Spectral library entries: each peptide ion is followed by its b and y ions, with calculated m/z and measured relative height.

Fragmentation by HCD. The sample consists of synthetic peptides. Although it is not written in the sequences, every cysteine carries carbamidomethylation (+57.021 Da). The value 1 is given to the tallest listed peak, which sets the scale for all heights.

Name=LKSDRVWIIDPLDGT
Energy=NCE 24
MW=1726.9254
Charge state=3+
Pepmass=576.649
Peak m/z   intensity  label
--------------------------------
120.066    0.45       y1
177.087    0.50       y2
242.186    0.18       b2
292.114    0.12       y3
350.211    0.02       b6++
443.251    0.10       b7++
444.245    0.02       b4
499.793    0.28       b8++
502.251    0.06       y5
556.335    0.24       b9++
613.848    1.00       b10++
617.278    0.02       y6
662.375    0.66       b11++
699.415    0.02       b6
718.917    0.46       b12++
776.430    0.56       b13++
804.941    0.21       b14++
885.494    0.04       b7
998.578    0.06       b8
1111.662   0.08       b9
1226.689   0.13       b10
$$$$

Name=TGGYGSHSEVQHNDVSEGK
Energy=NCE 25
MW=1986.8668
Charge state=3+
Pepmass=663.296
Peak m/z   intensity  label
--------------------------------
147.113    0.03       y1
159.076    0.15       b2
204.134    0.38       y2
216.098    0.14       b3
333.177    0.02       y3
379.161    0.07       b4
420.209    0.05       y4
436.183    0.02       b5
443.207    0.17       y8++
507.236    0.02       y9++
519.277    0.09       y5
552.241    0.11       b11++
556.770    0.10       y10++
620.771    0.18       b12++
634.304    0.10       y6
660.274    0.05       b7
664.807    0.18       y12++
677.792    0.09       b13++
733.337    0.31       y13++
735.306    0.22       b14++
748.347    0.23       y7
776.853    0.22       y14++
784.840    0.10       b15++
805.364    1.00       y15++
828.356    0.02       b16++
876.348    0.06       b9
885.406    0.17       y8
886.895    0.22       y16++
892.877    0.54       b17++
915.406    0.43       y17++
921.388    0.11       b18++
943.917    0.26       y18++
975.417    0.11       b10
1013.465   0.02       y9
1103.475   0.12       b11
$$$$

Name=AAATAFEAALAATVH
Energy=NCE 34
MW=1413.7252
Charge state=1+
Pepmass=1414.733
Peak m/z   intensity  label
--------------------------------
143.081    0.05       b2
156.077    0.90       y1
214.119    0.08       b3
255.145    0.32       y2
315.166    0.23       b4
356.193    0.32       y3
386.203    0.31       b5
427.230    0.37       y4
498.267    0.50       y5
533.272    0.26       b6
611.351    0.25       y6
662.314    0.76       b7
682.388    0.20       y7
733.352    1.00       b8
753.425    0.15       y8
804.389    0.90       b9
882.468    0.07       y9
917.473    0.51       b10
988.510    0.21       b11
1029.536   0.05       y10
1059.547   0.04       b12
$$$$

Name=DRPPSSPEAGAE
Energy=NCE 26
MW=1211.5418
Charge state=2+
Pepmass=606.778
Peak m/z   intensity  label
--------------------------------
148.060    0.67       y1
219.098    0.41       y2
272.135    0.31       b2
276.119    0.22       y3
347.156    0.23       y4
369.188    0.03       b3
433.704    0.06       b8++
469.222    0.21       b9++
497.733    1.00       b10++
533.252    1.00       b11++
553.273    0.10       b5
573.251    0.26       y6
640.305    0.37       b6
660.284    0.05       y7
844.368    0.01       y9
866.400    0.44       b8
937.437    0.57       b9
941.421    0.31       y10
994.459    0.62       b10
1065.496   0.48       b11
$$$$

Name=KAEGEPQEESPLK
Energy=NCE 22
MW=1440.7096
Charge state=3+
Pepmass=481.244
Peak m/z   intensity  label
--------------------------------
147.113    0.06       y1
200.139    0.03       b2
258.127    0.02       b5++
260.197    0.01       y2
306.653    0.04       b6++
329.182    0.11       b3
351.687    0.03       y6++
357.250    0.09       y3
370.682    0.15       b7++
386.203    0.06       b4
435.204    0.10       b8++
444.282    0.19       y4
464.243    0.79       y8++
499.725    0.02       b9++
515.246    1.00       b5
543.241    0.02       b10++
573.324    0.35       y5
591.767    0.01       b11++
612.299    0.08       b6
702.367    0.67       y6
740.357    0.12       b7
830.425    0.05       y7
869.400    0.02       b8
927.478    0.02       y8
$$$$

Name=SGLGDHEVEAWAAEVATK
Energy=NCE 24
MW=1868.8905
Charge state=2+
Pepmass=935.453
Peak m/z   intensity  label
--------------------------------
147.113    0.23       y1
248.160    0.63       y2
319.198    0.83       y3
418.266    0.57       y4
430.193    0.17       b5
547.309    0.27       y5
567.252    0.53       b6
591.265    0.07       b11++
618.346    0.30       y6
626.783    0.30       b12++
662.302    0.30       b13++
689.383    0.47       y7
696.295    0.77       b7
720.859    1.00       y13++
726.823    0.80       b14++
776.357    0.40       b15++
778.373    0.20       y14++
795.363    0.70       b8
806.884    0.53       y15++
811.876    0.27       b16++
862.400    0.27       b17++
863.426    0.40       y16++
875.462    0.43       y8
891.936    0.10       y17++
924.406    0.53       b9
946.499    0.47       y9
995.443    0.47       b10
1075.542   0.63       y10
1174.610   0.50       y11
1181.522   0.37       b11
1252.559   0.27       b12
1303.653   0.37       y12
1323.596   0.17       b13
1440.712   0.13       y13
1452.639   0.27       b14
1551.707   0.27       b15
1723.792   0.07       b17
$$$$

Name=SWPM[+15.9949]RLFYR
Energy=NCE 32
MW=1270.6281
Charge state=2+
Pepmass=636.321
Peak m/z   intensity  label
--------------------------------
175.119    1.00       y1
274.119    0.85       b2
338.182    0.08       y2
377.722    0.08       y5++
485.251    0.15       y3
499.766    0.31       y7++
598.335    0.23       y4
$$$$

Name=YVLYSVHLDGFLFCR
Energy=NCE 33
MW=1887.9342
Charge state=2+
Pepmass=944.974
Peak m/z   intensity  label
--------------------------------
175.119    0.17       y1
263.139    0.86       b2
335.150    0.05       y2
376.223    0.37       b3
482.218    0.15       y3
582.785    0.36       y9++
595.302    0.06       y4
675.835    0.17       y11++
757.366    0.27       y12++
799.392    1.00       y6
813.909    0.28       y13++
862.446    0.06       b7
863.443    0.05       y14++
914.419    0.46       y7
1027.503   0.80       y8
1164.562   0.96       y9
1263.630   0.26       y10
1350.662   0.34       y11
1513.726   0.18       y12
1626.810   0.07       y13
$$$$

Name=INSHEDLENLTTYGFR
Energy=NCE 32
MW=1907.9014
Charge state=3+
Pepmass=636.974
Peak m/z   intensity  label
--------------------------------
175.119    0.09       y1
228.134    0.09       b2
271.640    0.02       y4++
322.187    0.03       y2
348.651    0.03       b6++
379.209    0.31       y3
452.225    0.05       b4
469.714    0.04       b8++
526.736    0.13       b9++
542.272    0.48       y4
581.268    0.08       b5
583.278    0.03       b10++
633.802    0.02       b11++
643.320    0.82       y5
696.295    0.24       b6
744.367    1.00       y6
809.379    0.20       b7
857.452    0.13       y7
938.421    0.25       b8
971.495    0.10       y8
1052.464   0.34       b9
1165.548   0.04       b10
$$$$

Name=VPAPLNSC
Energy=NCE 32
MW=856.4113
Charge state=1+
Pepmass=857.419
Peak m/z   intensity  label
--------------------------------
179.048    0.07       y1
197.128    0.12       b2
266.081    0.06       y2
268.166    0.09       b3
365.218    0.06       b4
380.123    0.19       y3
478.302    0.08       b5
493.208    0.04       y4
590.260    1.00       y5
592.345    0.09       b6
661.297    0.12       y6
679.377    0.05       b7
758.350    0.23       y7
$$$$

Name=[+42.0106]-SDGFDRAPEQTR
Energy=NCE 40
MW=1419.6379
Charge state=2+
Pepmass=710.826
Peak m/z   intensity  label
--------------------------------
175.119    0.75       y1
245.077    0.03       b2
276.167    0.13       y2
302.098    0.12       b3
351.182    0.02       y6++
404.225    0.31       y3
429.233    0.53       y7++
449.167    0.02       b4
486.746    0.03       y8++
533.268    0.09       y4
560.281    0.03       y9++
573.247    0.02       b10++
588.791    0.89       y10++
630.321    1.00       y5
646.305    0.11       y11++
701.358    0.61       y6
720.295    0.16       b6
791.332    0.06       b7
888.385    0.07       b8
1017.427   0.10       b9
1145.486   0.02       b10
$$$$

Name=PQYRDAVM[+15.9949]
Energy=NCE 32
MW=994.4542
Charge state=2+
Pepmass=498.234
Peak m/z   intensity  label
--------------------------------
166.053    1.00       y1
226.119    0.22       b2
265.122    0.07       y2
330.659    0.08       b5++
366.177    0.22       b6++
389.182    0.01       b3
415.711    0.09       b7++
545.283    0.02       b4
607.287    0.05       y5
660.310    0.10       b5
731.347    0.33       b6
770.350    0.47       y6
830.416    0.44       b7
898.409    0.37       y7
$$$$